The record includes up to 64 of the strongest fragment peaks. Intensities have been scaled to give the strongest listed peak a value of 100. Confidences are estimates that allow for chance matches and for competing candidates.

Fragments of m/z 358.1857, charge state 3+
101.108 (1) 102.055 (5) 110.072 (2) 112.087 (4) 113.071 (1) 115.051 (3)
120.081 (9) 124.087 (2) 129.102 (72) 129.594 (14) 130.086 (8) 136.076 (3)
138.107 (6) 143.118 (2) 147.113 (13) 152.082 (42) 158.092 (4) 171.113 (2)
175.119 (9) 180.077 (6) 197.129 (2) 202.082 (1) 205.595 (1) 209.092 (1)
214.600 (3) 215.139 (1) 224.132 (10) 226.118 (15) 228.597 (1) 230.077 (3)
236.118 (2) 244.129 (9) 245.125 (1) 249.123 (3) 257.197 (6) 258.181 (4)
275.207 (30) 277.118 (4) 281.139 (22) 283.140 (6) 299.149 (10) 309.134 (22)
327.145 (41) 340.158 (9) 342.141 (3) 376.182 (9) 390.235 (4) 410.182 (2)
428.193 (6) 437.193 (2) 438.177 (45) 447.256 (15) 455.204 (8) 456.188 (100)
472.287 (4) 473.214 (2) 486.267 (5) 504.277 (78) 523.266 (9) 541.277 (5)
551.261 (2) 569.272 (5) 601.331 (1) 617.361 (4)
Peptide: [+42.0106]-HFEIGGDKK - good
Mods: acetylation on the N-terminus; Elemental formula: C48H73N13O15; Theoretical neutral mass: 1071.5349 Da; Explained intensity: 83%; Residues whose order the peaks leave open: none
Peak assignments: 147.113 y1 +K, 275.207 y2 +K, 138.107 y2^2, 390.235 y3 +D, 447.256 y4 +G, 224.132 y4^2, 504.277 y5 +G, 617.361 y6 +I, 180.077 b1 +[+42.0106]-H, 327.145 b2 +F, 456.188 b3 +E, 228.597 b3^2, 569.272 b4 +I, 129.102 y1-H2O, 130.086 y1-NH3, 257.197 y2-H2O, 258.181 y2-NH3, 129.594 y2-NH3^2, 486.267 y5-H2O, 244.129 y5-NH3^2, 309.134 b2-H2O, 438.177 b3-H2O, 551.261 b4-H2O, 455.204 b8-NH3^2, 152.082 a1, 299.149 a2, 428.193 a3, 541.277 a4, 115.051 GG internal, 143.118 IG-CO internal, 171.113 IG internal, 230.077 GGD internal, 249.123 FE-CO internal, 277.118 FE internal, 101.108 imm K, 102.055 imm E, 110.072 imm H, 120.081 imm F

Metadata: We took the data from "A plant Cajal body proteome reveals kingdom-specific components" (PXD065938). The sample analysed here came from Nicotiana benthamiana. Conditions of this sample: material: leaf; extract: streptavidin-enriched biotinylated proteins; treatment: biotin labelling; method: Q Exactive HF, top7; pooled peak list. The enzyme used for digestion was trypsin. Multiply charged fragments may be listed at their singly charged m/z, since the data were charge-deconvoluted.